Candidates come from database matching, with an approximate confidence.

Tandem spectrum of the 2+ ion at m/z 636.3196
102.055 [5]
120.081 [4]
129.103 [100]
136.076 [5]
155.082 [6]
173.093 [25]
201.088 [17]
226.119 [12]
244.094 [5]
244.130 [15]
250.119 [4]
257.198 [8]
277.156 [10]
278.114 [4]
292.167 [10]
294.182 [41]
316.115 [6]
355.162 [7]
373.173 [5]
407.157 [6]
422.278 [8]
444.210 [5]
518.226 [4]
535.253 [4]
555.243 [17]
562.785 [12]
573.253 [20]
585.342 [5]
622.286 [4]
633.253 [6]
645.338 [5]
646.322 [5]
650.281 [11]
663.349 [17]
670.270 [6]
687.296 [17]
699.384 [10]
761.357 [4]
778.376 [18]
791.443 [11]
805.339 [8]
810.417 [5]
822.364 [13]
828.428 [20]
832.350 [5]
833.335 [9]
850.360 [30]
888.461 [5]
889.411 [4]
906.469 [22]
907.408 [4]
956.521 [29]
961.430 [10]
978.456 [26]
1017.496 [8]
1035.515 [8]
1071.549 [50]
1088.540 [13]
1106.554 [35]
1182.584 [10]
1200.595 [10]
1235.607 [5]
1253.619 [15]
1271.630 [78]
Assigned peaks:
m/z 1271.630: precursor
m/z 1071.549: y8
m/z 294.182: y2
m/z 1106.554: b9
m/z 850.360: b7
m/z 956.521: y7
m/z 978.456: b8
m/z 173.093: a2
m/z 828.428: y6
m/z 573.253: b5
m/z 687.296: b6
m/z 201.088: b2
m/z 555.243: b5-18
m/z 244.130: int DK
m/z 822.364: a7
m/z 1088.540: b9-18
m/z 1182.584: y9-18
m/z 699.384: y5
m/z 1200.595: y9
m/z 277.156: y2-17
m/z 292.167: int YK
m/z 961.430: b8-17
m/z 833.335: b7-17
m/z 422.278: y3
m/z 257.198: int KK
m/z 355.162: int EDK-18
m/z 316.115: b3
m/z 670.270: b6-17
m/z 407.157: int ENY
m/z 244.094: int EN
m/z 832.350: b7-18
m/z 585.342: y4
m/z 810.417: y6-18
m/z 102.055: immonium E
m/z 444.210: b4
m/z 373.173: int EDK
m/z 136.076: immonium Y
m/z 535.253: int KENY
m/z 120.081: immonium F
m/z 278.114: int NY
m/z 250.119: int NY-28
Putative IDs:
1. AEDKENYKKF, 99%
Modifications: none | Calculated monoisotopic mass: 1270.6194 Da | Mass error: +4.1 ppm | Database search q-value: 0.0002 | Order not shown by the fragments: none

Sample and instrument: Origin (species): Homo sapiens. The analysis was done without digesting the sample with a protease. The data come from Orbitrap Fusion.